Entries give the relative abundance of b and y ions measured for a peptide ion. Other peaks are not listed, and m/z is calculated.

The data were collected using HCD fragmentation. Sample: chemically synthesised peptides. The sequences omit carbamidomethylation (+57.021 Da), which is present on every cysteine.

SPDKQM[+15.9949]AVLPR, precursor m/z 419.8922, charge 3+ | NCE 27
136.589	8	y2^2
175.119	115	y1
185.092	171	b2
193.132	15	y3^2
242.666	10	y4^2
272.172	411	y2
278.640	10	b5^2
300.119	32	b3
351.702	30	y6^2
352.158	95	b6^2
385.256	775	y3
387.676	148	b7^2
415.731	37	y7^2
428.214	32	b4
437.210	21	b8^2
479.779	241	y8^2
484.324	587	y4
537.292	999	y9^2
542.279	25	b10^2
555.361	365	y5
556.273	61	b5
585.819	490	y10^2
702.397	98	y6
703.308	19	b6
774.345	69	b7
830.455	105	y7
873.413	19	b8
958.550	6	y8
1073.577	9	y9

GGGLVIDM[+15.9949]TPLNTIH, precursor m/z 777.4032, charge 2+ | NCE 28
156.077	756	y1
172.072	47	b3
269.161	106	y2
285.156	999	b4
370.208	96	y3
384.224	931	b5
471.739	23	y8^2
484.251	131	y4
497.308	232	b6
529.253	22	y9^2
585.795	75	y10^2
597.336	31	y5
612.335	55	b7
635.329	138	y11^2
691.871	25	y12^2
694.388	699	y6
748.893	32	y14^2
759.371	70	b8
795.436	252	y7
860.418	84	b9
942.471	224	y8
1057.498	827	y9
1070.555	30	b11
1170.582	856	y10
1269.651	207	y11
1285.646	20	b13

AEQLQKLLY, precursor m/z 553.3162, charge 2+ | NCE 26
182.081	835	y1
201.087	325	b2
295.165	498	y2
329.146	386	b3
332.705	9	y5^2
349.695	143	b6^2
406.237	215	b7^2
408.249	14	y3
442.230	139	b4
453.276	195	y7^2
462.779	101	b8^2
517.798	26	y8^2
536.344	189	y4
570.288	152	b5
664.403	277	y5
698.383	213	b6
777.487	299	y6
811.467	999	b7
905.545	240	y7
924.551	611	b8
1034.588	7	y8

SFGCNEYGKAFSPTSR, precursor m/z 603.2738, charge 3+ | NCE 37
175.119	132	y1
230.629	50	y4^2
235.108	261	b2
262.151	51	y2
292.129	49	b3
363.199	62	y3
447.246	45	y8^2
460.251	486	y4
475.756	53	y9^2
547.283	535	y5
557.288	107	y10^2
621.809	21	y11^2
678.831	103	y12^2
694.352	644	y6
758.846	62	y13^2
765.389	999	y7
787.357	354	y14^2
893.484	172	y8
950.505	746	y9
1113.569	447	y10
1242.611	105	y11
1356.654	89	y12

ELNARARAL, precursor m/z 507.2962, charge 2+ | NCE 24
132.102	51	y1
203.139	71	y2
243.134	73	b2
357.177	39	b3
359.240	51	y3
386.233	60	y7^2
406.230	269	b7^2
430.277	131	y4
441.749	124	b8^2
442.775	999	y8^2
584.315	54	b5

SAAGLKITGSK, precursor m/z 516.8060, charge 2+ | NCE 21
147.113	106	y1
159.076	221	b2
230.114	117	b3
234.145	37	y2
287.135	76	b4
291.166	70	y3
392.214	64	y4
400.219	97	b5
402.253	162	y8^2
437.771	999	y9^2
473.290	128	y10^2
505.298	95	y5
528.314	17	b6
633.393	164	y6
641.398	48	b7
742.446	36	b8
746.477	54	y7
799.467	20	b9
803.499	140	y8
874.536	130	y9
886.499	57	b10